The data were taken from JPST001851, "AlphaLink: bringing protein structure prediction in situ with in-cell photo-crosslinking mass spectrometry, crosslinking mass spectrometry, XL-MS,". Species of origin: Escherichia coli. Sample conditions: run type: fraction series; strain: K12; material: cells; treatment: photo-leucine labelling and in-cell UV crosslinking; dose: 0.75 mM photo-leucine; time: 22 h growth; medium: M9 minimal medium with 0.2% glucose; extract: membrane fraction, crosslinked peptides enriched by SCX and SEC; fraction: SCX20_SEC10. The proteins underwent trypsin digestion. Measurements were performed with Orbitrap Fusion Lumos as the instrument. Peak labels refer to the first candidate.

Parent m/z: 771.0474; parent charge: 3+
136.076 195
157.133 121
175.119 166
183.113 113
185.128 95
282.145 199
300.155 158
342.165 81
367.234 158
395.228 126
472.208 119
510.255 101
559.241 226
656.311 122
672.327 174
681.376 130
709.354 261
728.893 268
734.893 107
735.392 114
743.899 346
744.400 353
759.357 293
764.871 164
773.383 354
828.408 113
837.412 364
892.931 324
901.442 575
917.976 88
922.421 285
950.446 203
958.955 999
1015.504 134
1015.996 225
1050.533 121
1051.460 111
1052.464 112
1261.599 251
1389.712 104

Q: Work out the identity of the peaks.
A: 175.119: y(1) +R, 472.208: y(3) +HC[Carbamidomethyl], 559.241: y(4) +S, 672.327: y(5) +I, 759.357: y(6) +S, 922.421: y(7) +Y, 1051.460: y(8) +E, 1261.599: y(10) +PI, 709.354: y(11)^2+ +R, 773.383: y(12)^2+ +Q, 837.412: y(13)^2+ +Q, 901.442: y(14)^2+ +Q, 958.955: y(15)^2+ +D, 1015.504: y(16)^2+ +L, 282.145: b(3) +[Gln->pyro-Glu]-QVA, 395.228: b(4) +L, 510.255: b(5) +D, 1050.533: b(9), 1389.712: b(12) +PIE, 764.871: y(12)-NH3^2+, 828.408: y(13)-H2O^2+, 892.931: y(14)-NH3^2+, 950.446: y(15)-NH3^2+, 183.113: a(2), 367.234: a(4), 157.133: int AL-CO, 185.128: int AL, 300.155: int ALD, 136.076: Imm-Y, 1052.464: y(8) iso1

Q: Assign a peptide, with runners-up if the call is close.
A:
* [Gln->pyro-Glu]-QVALDQQQRPIEYSISHC[Carbamidomethyl]R (almost certain)